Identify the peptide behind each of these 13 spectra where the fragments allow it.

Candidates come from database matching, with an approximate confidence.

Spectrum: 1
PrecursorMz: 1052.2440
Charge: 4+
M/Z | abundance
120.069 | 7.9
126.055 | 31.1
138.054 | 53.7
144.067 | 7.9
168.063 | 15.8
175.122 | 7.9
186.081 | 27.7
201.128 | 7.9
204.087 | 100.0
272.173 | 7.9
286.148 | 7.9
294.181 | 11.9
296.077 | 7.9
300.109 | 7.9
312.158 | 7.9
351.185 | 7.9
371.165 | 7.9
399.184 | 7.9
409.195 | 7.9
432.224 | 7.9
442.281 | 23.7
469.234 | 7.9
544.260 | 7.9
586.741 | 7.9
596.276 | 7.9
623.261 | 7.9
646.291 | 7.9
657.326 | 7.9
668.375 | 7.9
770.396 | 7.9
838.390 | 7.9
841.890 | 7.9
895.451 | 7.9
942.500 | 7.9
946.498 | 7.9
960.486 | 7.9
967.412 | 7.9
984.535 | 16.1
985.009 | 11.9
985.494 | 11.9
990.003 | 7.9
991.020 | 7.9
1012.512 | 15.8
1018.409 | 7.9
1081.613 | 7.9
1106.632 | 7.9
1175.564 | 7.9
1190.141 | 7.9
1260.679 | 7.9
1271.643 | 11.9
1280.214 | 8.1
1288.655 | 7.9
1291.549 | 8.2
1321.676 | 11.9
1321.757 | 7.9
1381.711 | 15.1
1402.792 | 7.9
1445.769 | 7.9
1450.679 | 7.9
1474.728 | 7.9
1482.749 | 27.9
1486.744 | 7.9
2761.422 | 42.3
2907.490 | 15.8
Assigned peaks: y1 +R (175.122) | y4 +PAV (442.281) | b6 (770.396) | b8 +LE (1012.512) | b9 +Y (1175.564) | b10 +L (1288.655) | b10-NH3 (1271.643) | b16-H2O^2+ (942.500) | oxonium HexNAc fragment (138.054) | oxonium HexNAc fragment (144.067) | oxonium HexNAc-2H2O (168.063) | oxonium HexNAc (204.087) | Y2^2+ (1482.749) | Y1 (2761.422) | Y1+Fuc (2907.490) | DRH internal (409.195)
Rank 1: FDRHTLLEYLLSEGN(HexNAc5Hex3Fuc1)LSQPAVR
P(correct): 90%
PTMs: an N-glycan of composition HexNAc5Hex3Fuc1 on N15
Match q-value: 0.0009

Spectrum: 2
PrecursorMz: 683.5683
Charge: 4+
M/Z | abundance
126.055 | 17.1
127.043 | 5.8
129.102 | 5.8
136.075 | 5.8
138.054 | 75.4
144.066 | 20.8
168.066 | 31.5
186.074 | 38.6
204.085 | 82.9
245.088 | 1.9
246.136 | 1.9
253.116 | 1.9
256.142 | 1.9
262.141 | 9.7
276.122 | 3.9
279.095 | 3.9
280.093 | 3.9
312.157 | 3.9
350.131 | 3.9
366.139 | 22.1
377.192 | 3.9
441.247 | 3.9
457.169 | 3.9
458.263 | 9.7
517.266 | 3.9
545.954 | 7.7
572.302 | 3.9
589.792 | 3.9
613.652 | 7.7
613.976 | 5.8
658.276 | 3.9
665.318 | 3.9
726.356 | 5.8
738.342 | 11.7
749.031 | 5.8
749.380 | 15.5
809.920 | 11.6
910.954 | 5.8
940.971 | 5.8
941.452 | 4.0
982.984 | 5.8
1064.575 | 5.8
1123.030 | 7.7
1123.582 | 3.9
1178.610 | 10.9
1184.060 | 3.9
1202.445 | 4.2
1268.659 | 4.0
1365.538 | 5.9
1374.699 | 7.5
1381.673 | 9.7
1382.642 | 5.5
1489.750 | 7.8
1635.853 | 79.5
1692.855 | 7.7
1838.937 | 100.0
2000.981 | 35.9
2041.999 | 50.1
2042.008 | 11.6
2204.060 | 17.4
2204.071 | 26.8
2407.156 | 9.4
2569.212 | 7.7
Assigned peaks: y2 +DK (262.141) | y4 +PV (458.263) | y5 +N (572.302) | b3 +GYR (377.192) | b6 +PTY (738.342) | b10 (1178.610) | b10^2+ (589.792) | b12 +PV (1374.699) | b13 +D (1489.750) | y1-H2O (129.102) | y8-NH3^2+ (441.247) | oxonium HexNAc fragment (138.054) | oxonium HexNAc fragment (144.066) | oxonium HexNAc-2H2O (168.066) | oxonium HexNAc-H2O (186.074) | oxonium HexNAc (204.085) | oxonium HexHexNAc (366.139) | Y0^3+ (545.954) | Y1^3+ (613.652) | Y0 (1635.853) | Y1 (1838.937) | PVD internal (312.157) | immonium Y (136.075)
Rank 1: GYRPTYPTKNPVDK plus O-linked sugar of composition HexNAc3Hex3 (+1095.397 Da), site not determined
P(correct): 90%

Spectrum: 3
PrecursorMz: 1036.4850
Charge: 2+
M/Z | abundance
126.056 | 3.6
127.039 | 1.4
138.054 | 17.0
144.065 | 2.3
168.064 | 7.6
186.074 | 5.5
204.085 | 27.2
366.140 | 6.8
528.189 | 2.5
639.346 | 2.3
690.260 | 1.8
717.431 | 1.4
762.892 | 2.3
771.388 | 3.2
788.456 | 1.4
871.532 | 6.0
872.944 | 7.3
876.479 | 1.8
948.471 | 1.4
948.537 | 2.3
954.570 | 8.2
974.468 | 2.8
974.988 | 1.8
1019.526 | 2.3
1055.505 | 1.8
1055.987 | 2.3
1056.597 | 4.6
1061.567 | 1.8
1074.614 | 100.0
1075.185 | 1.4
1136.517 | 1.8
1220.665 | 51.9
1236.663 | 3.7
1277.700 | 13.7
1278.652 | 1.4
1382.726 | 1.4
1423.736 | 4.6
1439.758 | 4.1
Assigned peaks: no ion series assigned
Rank 1: unknown

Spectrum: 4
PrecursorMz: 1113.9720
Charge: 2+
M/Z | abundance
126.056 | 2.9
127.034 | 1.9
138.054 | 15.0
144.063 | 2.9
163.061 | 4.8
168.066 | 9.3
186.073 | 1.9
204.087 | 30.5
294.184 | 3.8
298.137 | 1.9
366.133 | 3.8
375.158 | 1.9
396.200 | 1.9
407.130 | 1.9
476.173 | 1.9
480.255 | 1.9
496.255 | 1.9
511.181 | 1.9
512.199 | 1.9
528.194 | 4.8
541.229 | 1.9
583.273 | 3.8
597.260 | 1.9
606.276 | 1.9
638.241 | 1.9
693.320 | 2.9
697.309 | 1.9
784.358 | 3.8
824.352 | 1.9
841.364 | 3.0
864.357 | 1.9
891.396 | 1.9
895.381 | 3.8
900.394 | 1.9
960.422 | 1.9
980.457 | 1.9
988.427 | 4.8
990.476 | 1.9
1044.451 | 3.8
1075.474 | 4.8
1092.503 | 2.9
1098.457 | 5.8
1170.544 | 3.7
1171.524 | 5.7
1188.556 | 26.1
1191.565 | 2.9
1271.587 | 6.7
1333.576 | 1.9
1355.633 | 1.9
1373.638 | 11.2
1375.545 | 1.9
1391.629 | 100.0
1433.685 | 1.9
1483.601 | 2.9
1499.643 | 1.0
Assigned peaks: y2 +FK (294.184) | y5 +SSD (583.273) | y6 +N (697.309) | y7 +S (784.358) | y8 +G (841.364) | y9 +F (988.427) | y10 +S (1075.474) | b6 (606.276) | b7 +S (693.320) | b9 +SD (895.381) | y8-NH3 (824.352) | oxonium HexNAc fragment (138.054) | oxonium HexNAc fragment (144.063) | oxonium HexNAc-2H2O (168.066) | oxonium HexNAc-H2O (186.073) | oxonium HexNAc (204.087) | oxonium HexHexNAc (366.133) | oxonium HexHexNAcFuc (512.199) | oxonium Hex2HexNAc (528.194) | Y0 (1188.556) | Y1 (1391.629)
Rank 1: LSFGSN(HexNAc2Hex3Fuc1)SSDFK
P(correct): 90%
PTMs: an N-glycan of composition HexNAc2Hex3Fuc1 on N6
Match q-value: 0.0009

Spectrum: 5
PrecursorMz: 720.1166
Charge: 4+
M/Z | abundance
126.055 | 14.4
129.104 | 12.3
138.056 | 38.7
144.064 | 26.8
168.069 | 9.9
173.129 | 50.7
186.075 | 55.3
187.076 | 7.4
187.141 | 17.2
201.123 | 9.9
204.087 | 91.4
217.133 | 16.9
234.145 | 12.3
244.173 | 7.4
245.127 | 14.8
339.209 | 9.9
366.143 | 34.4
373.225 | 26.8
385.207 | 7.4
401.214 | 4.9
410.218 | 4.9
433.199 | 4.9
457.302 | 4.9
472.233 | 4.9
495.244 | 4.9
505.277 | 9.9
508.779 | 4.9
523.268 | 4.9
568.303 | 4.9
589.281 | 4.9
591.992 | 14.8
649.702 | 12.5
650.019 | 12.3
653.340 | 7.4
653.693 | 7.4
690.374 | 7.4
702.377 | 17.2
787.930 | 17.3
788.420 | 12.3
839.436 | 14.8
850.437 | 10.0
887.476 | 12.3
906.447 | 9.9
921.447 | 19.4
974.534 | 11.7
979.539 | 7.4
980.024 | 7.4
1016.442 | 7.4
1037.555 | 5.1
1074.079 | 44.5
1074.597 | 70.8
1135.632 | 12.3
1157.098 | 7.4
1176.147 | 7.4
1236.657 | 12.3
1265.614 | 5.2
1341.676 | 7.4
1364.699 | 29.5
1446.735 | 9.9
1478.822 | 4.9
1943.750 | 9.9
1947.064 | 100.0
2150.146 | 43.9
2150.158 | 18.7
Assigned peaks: y2 +SK (234.145) | y7 (850.437) | y8 +A (921.447) | y10^2+ +TI (568.303) | y11 +T (1236.657) | y12 +Q (1364.699) | y14^2+ +PI (787.930) | y17 +PFK (1947.064) | y17^3+ (649.702) | b2 +SI (201.123) | y1-H2O (129.104) | y9-H2O^2+ (508.779) | a2 (173.129) | oxonium HexNAc fragment (138.056) | oxonium HexNAc fragment (144.064) | oxonium HexNAc-H2O (186.075) | oxonium HexNAc (204.087) | oxonium HexHexNAc (366.143) | Y0^2+ (1074.079) | PFK internal (373.225)
Rank 1: SIPFKPIQTTIAETRTESK, carrying O-linked sugar of composition HexNAc2Hex2 (+730.264 Da) at an undetermined site
P(correct): 90%

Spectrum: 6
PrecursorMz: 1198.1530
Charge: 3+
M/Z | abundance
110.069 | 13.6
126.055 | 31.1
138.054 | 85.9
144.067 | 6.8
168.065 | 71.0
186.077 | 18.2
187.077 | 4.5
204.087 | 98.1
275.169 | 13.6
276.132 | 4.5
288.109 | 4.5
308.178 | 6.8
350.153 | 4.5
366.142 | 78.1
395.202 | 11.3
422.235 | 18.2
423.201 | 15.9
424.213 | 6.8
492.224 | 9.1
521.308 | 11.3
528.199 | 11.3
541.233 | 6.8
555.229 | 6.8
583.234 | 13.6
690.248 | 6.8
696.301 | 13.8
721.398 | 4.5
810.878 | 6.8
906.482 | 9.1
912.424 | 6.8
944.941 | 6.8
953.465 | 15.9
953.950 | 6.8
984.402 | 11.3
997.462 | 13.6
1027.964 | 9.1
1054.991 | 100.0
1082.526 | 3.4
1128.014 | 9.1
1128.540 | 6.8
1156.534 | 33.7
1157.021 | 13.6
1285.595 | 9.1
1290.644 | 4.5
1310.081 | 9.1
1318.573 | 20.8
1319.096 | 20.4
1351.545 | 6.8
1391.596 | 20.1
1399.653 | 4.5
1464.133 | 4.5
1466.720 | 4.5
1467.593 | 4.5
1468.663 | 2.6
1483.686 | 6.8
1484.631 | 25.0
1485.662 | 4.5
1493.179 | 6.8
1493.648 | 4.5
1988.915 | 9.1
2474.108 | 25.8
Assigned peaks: y3 +GAK (275.169) | y4 +F (422.235) | y5 +V (521.308) | y10 (1082.526) | y13 +C(cam)LQ (1483.686) | y14^2+ +H (810.878) | b4 (423.201) | b5 +C(cam) (583.234) | b6 +L (696.301) | b8 +QC(cam) (984.402) | a4 (395.202) | a5 (555.229) | oxonium HexNAc fragment (138.054) | oxonium HexNAc fragment (144.067) | oxonium HexNAc-2H2O (168.065) | oxonium HexNAc-H2O (186.077) | oxonium HexNAc (204.087) | oxonium HexHexNAc (366.142) | oxonium Hex2HexNAc (528.199) | Y0^2+ (953.465) | Y1^2+ (1054.991) | Y1+Fuc^2+ (1128.014) | Y2^2+ (1156.534) | Y4^2+ (1318.573) | Y3 (2474.108) | FGA internal (276.132) | immonium H (110.069)
Rank 1: DGIHC(cam)LQC(cam)NSSLVFGAK carrying about 1687 Da of N-glycan of unsettled composition
P(correct): 90%

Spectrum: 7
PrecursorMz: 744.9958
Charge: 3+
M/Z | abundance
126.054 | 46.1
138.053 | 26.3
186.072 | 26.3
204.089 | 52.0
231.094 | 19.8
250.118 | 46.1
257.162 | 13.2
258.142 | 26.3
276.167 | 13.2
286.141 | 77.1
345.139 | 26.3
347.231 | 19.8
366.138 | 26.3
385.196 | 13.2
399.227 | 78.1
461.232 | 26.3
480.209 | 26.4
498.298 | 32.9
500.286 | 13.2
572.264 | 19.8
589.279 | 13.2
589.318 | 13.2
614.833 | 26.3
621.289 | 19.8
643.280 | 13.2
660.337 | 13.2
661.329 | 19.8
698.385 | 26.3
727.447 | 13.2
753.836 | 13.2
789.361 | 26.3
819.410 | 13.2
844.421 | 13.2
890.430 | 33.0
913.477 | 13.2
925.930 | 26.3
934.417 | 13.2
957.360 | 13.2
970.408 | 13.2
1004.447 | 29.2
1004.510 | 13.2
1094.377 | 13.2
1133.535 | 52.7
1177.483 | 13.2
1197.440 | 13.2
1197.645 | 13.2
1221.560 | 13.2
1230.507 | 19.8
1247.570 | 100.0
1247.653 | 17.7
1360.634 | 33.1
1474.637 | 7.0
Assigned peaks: y4 (461.232) | y6 +AQ (660.337) | y7 +E (789.361) | y8 +T (890.430) | y9 +N (1004.447) | y11 +NE (1247.570) | y12 +I (1360.634) | b2 +TE (231.094) | b3 +N (345.139) | b5 +YI (621.289) | y2-H2O (257.162) | y2-NH3 (258.142) | y5-NH3 (572.264) | y5-H2O^2+ (286.141) | y11-NH3 (1230.507) | y13-NH3^2+ (753.836) | oxonium HexNAc fragment (138.053) | oxonium HexNAc (204.089) | oxonium HexHexNAc (366.138) | Y0^2+ (934.417)
Rank 1: TENYINENTEAQGEQK + O-linked sugar of composition HexNAc1Hex1 (+365.132 Da) (site open)
P(correct): 90%

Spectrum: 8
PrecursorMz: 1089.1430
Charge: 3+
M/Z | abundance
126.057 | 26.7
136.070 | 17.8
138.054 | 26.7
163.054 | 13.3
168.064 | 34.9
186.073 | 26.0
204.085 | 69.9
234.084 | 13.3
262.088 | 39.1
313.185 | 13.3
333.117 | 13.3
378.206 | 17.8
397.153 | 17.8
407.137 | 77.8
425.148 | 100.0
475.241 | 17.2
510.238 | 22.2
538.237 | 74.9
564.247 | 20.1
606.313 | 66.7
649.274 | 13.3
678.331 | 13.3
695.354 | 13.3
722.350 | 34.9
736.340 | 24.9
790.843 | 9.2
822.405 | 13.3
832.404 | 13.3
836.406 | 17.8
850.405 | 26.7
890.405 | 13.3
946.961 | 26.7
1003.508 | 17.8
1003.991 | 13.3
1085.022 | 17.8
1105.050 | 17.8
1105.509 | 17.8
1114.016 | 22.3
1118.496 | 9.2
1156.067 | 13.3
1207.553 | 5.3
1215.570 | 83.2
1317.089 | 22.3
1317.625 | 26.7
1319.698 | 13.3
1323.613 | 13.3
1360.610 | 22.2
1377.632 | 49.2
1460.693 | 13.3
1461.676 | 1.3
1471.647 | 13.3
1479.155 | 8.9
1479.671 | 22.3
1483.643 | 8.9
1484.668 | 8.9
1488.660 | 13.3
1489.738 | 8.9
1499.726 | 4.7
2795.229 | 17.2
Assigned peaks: y4 (606.313) | y6 +TE (836.406) | y7^2+ +L (475.241) | y11 (1377.632) | b2 +C(cam)T (262.088) | b3 +Y (425.148) | b4 +I (538.237) | b6 +LA (722.350) | b7 +Q (850.405) | y11-NH3 (1360.610) | y12-NH3 (1488.660) | b3-H2O (407.137) | b7-H2O (832.404) | a3 (397.153) | a4 (510.238) | oxonium HexNAc fragment (138.054) | oxonium HexNAc-2H2O (168.064) | oxonium HexNAc-H2O (186.073) | oxonium HexNAc (204.085) | Y0^2+ (1114.016) | Y1^2+ (1215.570) | Y2^2+ (1317.089) | Y4^2+ (1479.155) | Y3 (2795.229) | LAQ internal (313.185)
Rank 1: C(cam)TYILAQPC(cam)GNLTEHFFR with an N-glycan of about 1038 Da, composition not settled
P(correct): 90%

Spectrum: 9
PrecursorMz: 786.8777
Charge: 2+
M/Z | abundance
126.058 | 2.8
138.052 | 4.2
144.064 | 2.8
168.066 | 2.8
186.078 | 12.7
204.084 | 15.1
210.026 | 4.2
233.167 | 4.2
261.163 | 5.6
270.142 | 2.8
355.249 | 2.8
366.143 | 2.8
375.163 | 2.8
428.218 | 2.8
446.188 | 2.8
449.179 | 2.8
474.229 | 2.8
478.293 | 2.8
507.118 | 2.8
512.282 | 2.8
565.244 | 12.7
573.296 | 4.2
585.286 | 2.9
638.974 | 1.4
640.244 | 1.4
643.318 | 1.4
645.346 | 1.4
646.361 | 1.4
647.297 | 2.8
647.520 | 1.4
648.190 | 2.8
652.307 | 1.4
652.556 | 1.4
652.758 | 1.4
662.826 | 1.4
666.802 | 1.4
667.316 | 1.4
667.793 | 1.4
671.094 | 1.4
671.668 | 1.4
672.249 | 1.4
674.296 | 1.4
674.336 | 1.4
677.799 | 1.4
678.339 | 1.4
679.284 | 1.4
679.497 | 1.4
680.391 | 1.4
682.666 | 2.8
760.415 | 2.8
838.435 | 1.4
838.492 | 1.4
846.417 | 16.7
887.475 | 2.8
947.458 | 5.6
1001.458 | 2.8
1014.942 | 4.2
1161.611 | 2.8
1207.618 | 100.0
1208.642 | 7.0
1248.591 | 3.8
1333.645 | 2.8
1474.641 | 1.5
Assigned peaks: y5 (565.244) | y6 +I (678.339) | y8 +PA (846.417) | y9 +T (947.458) | y9^2+ (474.229) | b2 +FL (261.163) | y4-H2O (446.188) | b5-H2O (512.282) | a2 (233.167) | oxonium HexNAc fragment (144.064) | oxonium HexNAc-2H2O (168.066) | oxonium HexNAc-H2O (186.078) | oxonium HexNAc (204.084) | oxonium HexHexNAc (366.143) | Y0 (1207.618) | TPA internal (270.142) | PAITSD internal (585.286)
Rank 1: FLTPAITSDDK + O-linked sugar of composition HexNAc1Hex1 (+365.132 Da) (site open)
P(correct): 90%

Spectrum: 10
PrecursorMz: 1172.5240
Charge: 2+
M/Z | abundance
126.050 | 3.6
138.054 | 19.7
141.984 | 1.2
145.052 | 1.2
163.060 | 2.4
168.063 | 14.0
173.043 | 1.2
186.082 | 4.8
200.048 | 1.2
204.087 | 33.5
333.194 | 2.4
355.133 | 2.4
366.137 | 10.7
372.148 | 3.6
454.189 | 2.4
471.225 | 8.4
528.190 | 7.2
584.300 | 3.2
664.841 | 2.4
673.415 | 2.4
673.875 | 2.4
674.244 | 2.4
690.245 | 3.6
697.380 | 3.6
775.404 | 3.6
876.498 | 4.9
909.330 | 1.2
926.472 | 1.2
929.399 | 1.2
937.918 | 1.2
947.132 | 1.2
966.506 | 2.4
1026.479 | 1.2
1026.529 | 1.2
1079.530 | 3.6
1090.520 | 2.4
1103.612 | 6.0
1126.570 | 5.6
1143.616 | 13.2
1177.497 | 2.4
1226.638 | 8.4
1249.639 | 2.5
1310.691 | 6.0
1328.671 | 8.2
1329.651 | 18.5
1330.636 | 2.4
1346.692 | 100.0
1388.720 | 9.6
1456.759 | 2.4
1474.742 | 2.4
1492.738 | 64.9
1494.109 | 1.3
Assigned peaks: y3 +GTR (333.194) | b3 +QDQ (372.148) | b4 +V (471.225) | b5 +L (584.300) | b6 +I (697.380) | b4-NH3 (454.189) | oxonium HexNAc fragment (138.054) | oxonium HexNAc-2H2O (168.063) | oxonium HexNAc (204.087) | oxonium HexHexNAc (366.137) | oxonium Hex2HexNAc (528.190) | Y2^2+ (775.404) | Y0 (1143.616) | Y1 (1346.692) | Y1+Fuc (1492.738)
Rank 1: QDQVLIN(HexNAc2Hex4Fuc1)GTR
P(correct): 90%
PTMs: an N-glycan of composition HexNAc2Hex4Fuc1 on N7
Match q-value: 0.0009

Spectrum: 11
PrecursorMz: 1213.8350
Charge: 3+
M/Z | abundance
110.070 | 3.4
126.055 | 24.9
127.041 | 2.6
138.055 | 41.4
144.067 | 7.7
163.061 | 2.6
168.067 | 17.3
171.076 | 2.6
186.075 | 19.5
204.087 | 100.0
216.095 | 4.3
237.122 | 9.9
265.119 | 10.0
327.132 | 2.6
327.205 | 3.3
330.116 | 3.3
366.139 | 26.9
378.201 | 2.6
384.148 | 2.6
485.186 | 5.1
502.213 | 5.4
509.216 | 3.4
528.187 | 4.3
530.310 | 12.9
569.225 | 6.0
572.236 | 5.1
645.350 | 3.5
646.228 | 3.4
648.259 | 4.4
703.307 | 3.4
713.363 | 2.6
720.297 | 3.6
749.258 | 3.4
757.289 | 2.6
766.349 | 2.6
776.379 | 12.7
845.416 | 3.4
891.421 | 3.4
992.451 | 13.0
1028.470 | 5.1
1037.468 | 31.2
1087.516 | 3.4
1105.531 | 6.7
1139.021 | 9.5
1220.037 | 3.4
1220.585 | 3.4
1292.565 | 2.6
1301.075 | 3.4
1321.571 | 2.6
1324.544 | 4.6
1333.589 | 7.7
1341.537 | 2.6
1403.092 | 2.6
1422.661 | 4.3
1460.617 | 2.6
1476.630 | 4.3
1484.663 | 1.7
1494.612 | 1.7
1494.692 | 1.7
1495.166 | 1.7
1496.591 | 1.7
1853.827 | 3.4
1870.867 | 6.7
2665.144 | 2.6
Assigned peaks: y4 (530.310) | y6 +MD (776.379) | y8 +TD (992.451) | y9 +L (1105.531) | b2 +TY (265.119) | b3 +L (378.201) | b11 (1341.537) | y9-H2O (1087.516) | y12-NH3 (1476.630) | b12-H2O (1460.617) | a2 (237.122) | oxonium HexNAc fragment (138.055) | oxonium HexNAc fragment (144.067) | oxonium HexNAc-2H2O (168.067) | oxonium HexNAc-H2O (186.075) | oxonium HexNAc (204.087) | oxonium HexHexNAc (366.139) | oxonium Hex2HexNAc (528.187) | Y1^2+ (1037.468) | Y2^2+ (1139.021) | Y3^2+ (1220.037) | Y4^2+ (1301.075) | Y0 (1870.867) | immonium H (110.070)
Rank 1: TYLC(cam)NNLTDMDHFVK, glycosylated (about 1769 Da of glycan, composition uncertain)
P(correct): 90%

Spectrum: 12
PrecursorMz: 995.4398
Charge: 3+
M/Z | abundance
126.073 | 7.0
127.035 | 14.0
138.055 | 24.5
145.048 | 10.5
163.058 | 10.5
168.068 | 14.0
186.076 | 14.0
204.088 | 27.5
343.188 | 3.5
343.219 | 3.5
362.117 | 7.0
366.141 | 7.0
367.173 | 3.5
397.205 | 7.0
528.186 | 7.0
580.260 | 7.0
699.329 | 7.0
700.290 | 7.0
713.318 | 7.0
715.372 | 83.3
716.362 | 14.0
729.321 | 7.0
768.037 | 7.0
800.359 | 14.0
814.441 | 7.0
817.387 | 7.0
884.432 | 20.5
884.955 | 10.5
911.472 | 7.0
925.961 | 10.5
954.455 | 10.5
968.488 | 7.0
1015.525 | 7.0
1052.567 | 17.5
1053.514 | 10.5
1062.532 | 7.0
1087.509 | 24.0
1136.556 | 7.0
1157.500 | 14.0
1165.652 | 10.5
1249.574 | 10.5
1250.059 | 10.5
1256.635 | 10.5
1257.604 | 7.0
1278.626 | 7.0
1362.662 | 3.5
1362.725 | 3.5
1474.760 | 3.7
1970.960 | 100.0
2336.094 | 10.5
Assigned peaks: y6 (715.372) | y7 +V (814.441) | b7 (817.387) | b8 +H (954.455) | b9 +V (1053.514) | b7-NH3 (800.359) | oxonium HexNAc fragment (138.055) | oxonium HexNAc-2H2O (168.068) | oxonium HexNAc-H2O (186.076) | oxonium HexNAc (204.088) | oxonium HexHexNAc (366.141) | oxonium Hex2HexNAc (528.186) | Y0^2+ (884.432) | Y2^2+ (1087.509) | Y4^2+ (1249.574) | Y1 (1970.960) | Y3 (2336.094)
Rank 1: LQC(cam)SN(HexNAc2Hex5)ITHVPSLQDR
P(correct): 90%
PTMs: carbamidomethylation on C3 and an N-glycan of composition HexNAc2Hex5 on N5
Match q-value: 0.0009

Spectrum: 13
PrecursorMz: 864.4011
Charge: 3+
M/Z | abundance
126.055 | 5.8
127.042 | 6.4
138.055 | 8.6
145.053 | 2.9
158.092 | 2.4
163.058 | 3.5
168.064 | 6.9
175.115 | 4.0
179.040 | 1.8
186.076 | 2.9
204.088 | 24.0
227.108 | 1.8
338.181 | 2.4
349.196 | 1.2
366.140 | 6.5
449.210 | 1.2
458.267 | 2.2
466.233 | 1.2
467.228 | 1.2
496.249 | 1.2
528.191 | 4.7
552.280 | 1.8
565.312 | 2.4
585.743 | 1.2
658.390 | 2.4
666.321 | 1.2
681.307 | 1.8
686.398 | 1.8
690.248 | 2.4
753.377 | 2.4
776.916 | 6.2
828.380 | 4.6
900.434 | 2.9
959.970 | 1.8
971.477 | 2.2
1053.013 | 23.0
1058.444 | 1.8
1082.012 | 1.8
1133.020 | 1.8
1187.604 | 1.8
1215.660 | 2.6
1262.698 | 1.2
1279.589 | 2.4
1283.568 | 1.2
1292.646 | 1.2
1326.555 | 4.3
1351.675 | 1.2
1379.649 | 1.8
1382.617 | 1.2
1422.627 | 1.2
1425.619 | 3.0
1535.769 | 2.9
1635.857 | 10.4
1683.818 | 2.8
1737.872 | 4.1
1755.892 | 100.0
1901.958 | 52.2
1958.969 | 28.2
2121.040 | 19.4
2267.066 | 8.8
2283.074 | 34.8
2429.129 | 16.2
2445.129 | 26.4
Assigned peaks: y2 +YR (338.181) | y3 +Q (466.233) | y4 +V (565.312) | y6 +ST (753.377) | y1-NH3 (158.092) | y3-NH3 (449.210) | y11-NH3 (1292.646) | b9-NH3 (971.477) | oxonium HexNAc fragment (138.055) | oxonium HexNAc-2H2O (168.064) | oxonium HexNAc-H2O (186.076) | oxonium HexNAc (204.088) | oxonium HexHexNAc (366.140) | oxonium Hex2HexNAc (528.191) | Y0^2+ (776.916) | Y2+Fuc^2+ (1053.013) | Y1 (1755.892) | Y1+Fuc (1901.958) | Y2 (1958.969) | Y3 (2121.040) | Y4 (2283.074) | Y5 (2445.129)
Rank 1: SRELTVN(HexNAc2Hex3Fuc1)STVQYR
P(correct): 90%
PTMs: an N-glycan of composition HexNAc2Hex3Fuc1 on N7
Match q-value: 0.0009

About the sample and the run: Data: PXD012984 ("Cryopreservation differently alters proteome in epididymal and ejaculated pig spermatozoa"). The sample material stems from Sus scrofa domesticus. The study compares the proteome of fresh and frozen-thawed boar spermatozoa taken from the cauda epididymis and from the ejaculate of the same boars, which differ in how well they survive freezing. Four sperm sources (fresh and frozen-thawed, epididymal and ejaculated) were quantified by SWATH with three technical replicates each. Recorded for this sample: material: spermatozoa. Peptides were generated by digestion with trypsin. MS/MS acquired on TripleTOF 5600.